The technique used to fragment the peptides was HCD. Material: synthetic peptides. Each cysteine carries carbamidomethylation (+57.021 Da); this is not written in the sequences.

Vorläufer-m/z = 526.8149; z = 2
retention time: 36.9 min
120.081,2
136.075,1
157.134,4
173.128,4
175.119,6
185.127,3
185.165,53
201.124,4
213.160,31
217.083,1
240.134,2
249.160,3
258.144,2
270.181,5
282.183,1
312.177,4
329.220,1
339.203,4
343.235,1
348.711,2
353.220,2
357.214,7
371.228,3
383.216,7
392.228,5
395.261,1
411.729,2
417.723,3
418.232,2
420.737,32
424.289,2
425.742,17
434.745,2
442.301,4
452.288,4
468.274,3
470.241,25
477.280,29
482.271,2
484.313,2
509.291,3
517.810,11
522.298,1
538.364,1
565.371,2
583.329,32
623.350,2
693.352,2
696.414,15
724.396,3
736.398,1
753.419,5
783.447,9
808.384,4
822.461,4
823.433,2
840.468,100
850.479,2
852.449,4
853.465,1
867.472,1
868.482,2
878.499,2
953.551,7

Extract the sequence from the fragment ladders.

The precursor, m/z 526.8149 with charge state 2+, has neutral mass 1051.615 Da.

y series, read from the C-terminus, starting from water plus a proton (19.018):
y1 175.119: +156.101 = R
y2 312.177: +137.058 = H
y3 383.216: +71.039 = A
y4 470.241: +87.025 = S
y5 583.329: +113.088 = L/I
y6 696.414: +113.085 = L/I
y7 783.447: +87.033 = S
y8 840.468: +57.021 = G
y9 953.551: +113.083 = L/I
From the last y ion to the intact peptide (MH+): 99.07 = V

b ladder from the N-terminus, baseline proton = 1.007:
b2 213.160: +212.153 = a gap that may be L/I + V (this step gives no order)
b3 270.181: +57.021 = G
b4 357.214: +87.033 = S

So the match is VLGSLLSAHR, and its mass works out to 1051.614 Da. Telling L from I takes more than these masses.

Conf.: 99%
Fragment annotation:
| m/z | ion |
|---|---|
| 840.468 | y8 |
| 185.165 | a2 |
| 583.329 | y5 |
| 420.737 | y8^2 |
| 213.160 | b2 |
| 477.280 | y9^2 |
| 470.241 | y4 |
| 696.414 | y6 |
| 517.810 | prec-18^2 |
| 783.447 | y7 |
| 383.216 | y3 |
| 953.551 | y9 |
| 357.214 | b4 |
| 175.119 | y1 |
| 392.228 | y7^2 |
| 270.181 | b3 |
| 452.288 | b5-18 |
| 312.177 | y2 |
| 173.128 | int. SL-28 |
| 339.203 | b4-18 |
| 822.461 | y8-18 |
| 201.124 | int. SL |
| 371.228 | int. LGSL |
| 468.274 | y9-18^2 |
| 240.134 | int. LGS-18 |
| 411.729 | y8-18^2 |
| 348.711 | y6^2 |
| 565.371 | b6-18 |
| 258.144 | int. LGS |
| 823.433 | y8-17 |
| 329.220 | a4 |